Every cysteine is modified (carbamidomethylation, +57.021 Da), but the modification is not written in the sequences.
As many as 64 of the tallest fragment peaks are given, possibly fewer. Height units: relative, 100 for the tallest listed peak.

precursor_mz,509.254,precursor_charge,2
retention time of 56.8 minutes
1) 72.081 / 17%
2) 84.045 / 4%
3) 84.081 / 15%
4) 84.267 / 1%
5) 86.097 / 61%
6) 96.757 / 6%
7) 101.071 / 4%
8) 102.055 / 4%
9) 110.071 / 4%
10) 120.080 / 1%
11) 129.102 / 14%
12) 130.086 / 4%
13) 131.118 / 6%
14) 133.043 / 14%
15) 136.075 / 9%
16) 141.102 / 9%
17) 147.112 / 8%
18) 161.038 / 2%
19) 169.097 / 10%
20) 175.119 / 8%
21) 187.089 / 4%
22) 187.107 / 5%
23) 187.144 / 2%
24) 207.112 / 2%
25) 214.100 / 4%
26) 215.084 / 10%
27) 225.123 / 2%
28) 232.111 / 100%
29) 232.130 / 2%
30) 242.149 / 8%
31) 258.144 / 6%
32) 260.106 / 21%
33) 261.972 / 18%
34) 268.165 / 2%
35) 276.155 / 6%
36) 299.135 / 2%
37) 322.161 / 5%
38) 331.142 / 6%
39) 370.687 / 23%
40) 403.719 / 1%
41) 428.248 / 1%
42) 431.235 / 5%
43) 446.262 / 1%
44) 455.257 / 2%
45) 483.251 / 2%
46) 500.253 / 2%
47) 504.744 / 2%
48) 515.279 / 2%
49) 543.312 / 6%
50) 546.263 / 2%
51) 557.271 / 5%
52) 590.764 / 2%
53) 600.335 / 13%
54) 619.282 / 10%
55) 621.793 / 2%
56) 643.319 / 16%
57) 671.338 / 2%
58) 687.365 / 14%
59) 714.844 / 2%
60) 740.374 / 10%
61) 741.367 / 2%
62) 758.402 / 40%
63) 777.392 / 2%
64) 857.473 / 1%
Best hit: CVASGPGIEK
Match probability: 99%
Modified residues: only the fixed ones; Elemental formula: C42H72N12O15S; Share of listed intensity explained: 63%; Cleavages seen: 8 of 9; Protein match: Calponin-homology (CH) domain-containing protein (TRIADDRAFT_62084, B3SCS9)
Fragment ions:
- imm. V, 72.081
- imm. E-H2O, 84.045
- imm. K-NH3, 84.081
- imm. L/I, 86.097
- imm. E, 102.055
- y1-H2O, 129.102
- y1-NH3, 130.086
- a1, 133.043
- y1, 147.112
- a2, 232.111
- y2-H2O, 258.144
- b2, 260.106
- int(PGI), 268.165
- y2, 276.155
- int(SGPG), 299.135
- b3, 331.142
- y4-H2O, 428.248
- y4, 446.262
- precursor-H2O++, 500.253
- y5, 543.312
- y6, 600.335
- y7, 687.365
- y8, 758.402
- y9, 857.473

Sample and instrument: Material from Trichoplax sp. H2 was analysed. Experimental condition: material: whole animals. The peptides result from digestion with trypsin. Fragmentation: HCD; instrument: Q Exactive.